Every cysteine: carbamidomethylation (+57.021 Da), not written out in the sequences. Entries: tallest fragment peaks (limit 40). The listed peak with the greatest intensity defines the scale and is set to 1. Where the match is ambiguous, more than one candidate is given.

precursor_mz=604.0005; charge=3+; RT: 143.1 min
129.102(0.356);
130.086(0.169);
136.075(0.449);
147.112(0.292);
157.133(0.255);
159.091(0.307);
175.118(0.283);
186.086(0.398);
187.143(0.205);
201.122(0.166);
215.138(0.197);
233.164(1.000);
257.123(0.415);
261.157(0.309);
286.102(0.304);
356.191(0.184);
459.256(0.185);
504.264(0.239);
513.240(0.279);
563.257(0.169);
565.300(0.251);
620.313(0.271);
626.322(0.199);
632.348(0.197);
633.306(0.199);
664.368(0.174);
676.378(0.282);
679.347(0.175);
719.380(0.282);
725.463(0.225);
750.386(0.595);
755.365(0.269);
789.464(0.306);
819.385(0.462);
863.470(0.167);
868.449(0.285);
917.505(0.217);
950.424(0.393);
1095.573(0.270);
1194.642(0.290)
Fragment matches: 147.112 -> y1 +K, 513.240 -> y4 +HDN, 257.123 -> y4^2, 626.322 -> y5 +L, 755.365 -> y6 +E, 868.449 -> y7 +L, 1095.573 -> y9 +NL, 1194.642 -> y10 +V, 261.157 -> b2 +FL, 129.102 -> y1-H2O, 130.086 -> y1-NH3, 233.164 -> a2, 356.191 -> GQAV internal
Putative peptide: FLGQAVVNLLELHDNK
P(correct): 99%
Other contenders: none
Modifications: none | Elemental formula: C82H132N22O24 | Calculated mass: 1808.9785 Da | Share of listed intensity explained: 37% | Bond coverage: 8 of 15 | Residues whose order the peaks leave open: F1-L2, G3-V6, N8-L9, H13-N15

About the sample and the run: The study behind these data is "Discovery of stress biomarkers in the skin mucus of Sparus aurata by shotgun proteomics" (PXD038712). The sample was obtained from Sparus aurata. Sample details: material: skin mucus; treatment: hypoxia. Enzyme used for proteolysis: trypsin. Mass spectrometer used: Q Exactive.